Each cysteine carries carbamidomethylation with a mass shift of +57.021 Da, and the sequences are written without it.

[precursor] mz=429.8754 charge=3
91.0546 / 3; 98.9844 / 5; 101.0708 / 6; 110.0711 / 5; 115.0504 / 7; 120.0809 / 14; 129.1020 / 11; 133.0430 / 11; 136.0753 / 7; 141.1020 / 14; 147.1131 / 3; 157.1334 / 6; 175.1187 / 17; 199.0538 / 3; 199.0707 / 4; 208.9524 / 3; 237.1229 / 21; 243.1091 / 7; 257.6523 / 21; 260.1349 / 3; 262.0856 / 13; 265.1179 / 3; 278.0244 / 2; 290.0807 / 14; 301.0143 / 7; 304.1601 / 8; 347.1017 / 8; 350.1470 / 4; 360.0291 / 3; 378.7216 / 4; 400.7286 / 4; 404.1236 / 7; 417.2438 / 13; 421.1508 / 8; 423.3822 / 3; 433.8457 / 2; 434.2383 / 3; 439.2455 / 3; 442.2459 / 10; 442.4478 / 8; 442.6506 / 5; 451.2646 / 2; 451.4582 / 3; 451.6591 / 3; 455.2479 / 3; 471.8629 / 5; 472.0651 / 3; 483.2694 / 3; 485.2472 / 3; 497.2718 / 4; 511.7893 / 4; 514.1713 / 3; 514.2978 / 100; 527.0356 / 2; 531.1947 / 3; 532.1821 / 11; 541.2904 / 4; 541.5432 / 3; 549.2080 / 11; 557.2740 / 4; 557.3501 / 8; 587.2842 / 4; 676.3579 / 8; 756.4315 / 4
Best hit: CEGGQK(+114.04)PLER
Estimated probability: 0.99
Other contenders: none found
Formula: C51H86N18O19S | Error: +0.5 ppm | Source protein: Disintegrin and metalloproteinase domain-containing protein 8 (Adam8, Q05910) | Residues: 551-560 | Neutral mass: 1286.604 Da
Labelled peaks:
101.0708,Q immonium
115.0504,GG internal
133.0430,a1
175.1187,y1
243.1091,GGQ internal
257.6523,y4^2
262.0856,a2
290.0807,b2
304.1601,y2
347.1017,b3
378.7216,y5^2
404.1236,b4
417.2438,y3
434.2383,y6-NH3^2
485.2472,GGQK(+114.04) internal
497.2718,y4-NH3
514.1713,b5-H2O
514.2978,y4
532.1821,b5
756.4315,y5

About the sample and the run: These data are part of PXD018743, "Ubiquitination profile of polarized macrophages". The sample was taken from Mus musculus. The study profiles protein ubiquitination in mouse macrophages polarized by different stimuli. Macrophages treated with PBS (control), LPS (pro-inflammatory) or IL-4 (alternative stimulation) were subjected to ubiquitin-remnant (K-ε-GG) peptide enrichment and label-free LC-MS/MS, one run per condition. The sample: material: macrophages; treatment: vehicle (PBS); extract: K-ε-GG ubiquitin remnant peptide enrichment. The protease here was trypsin. Fragmentation: HCD; instrument: Q Exactive.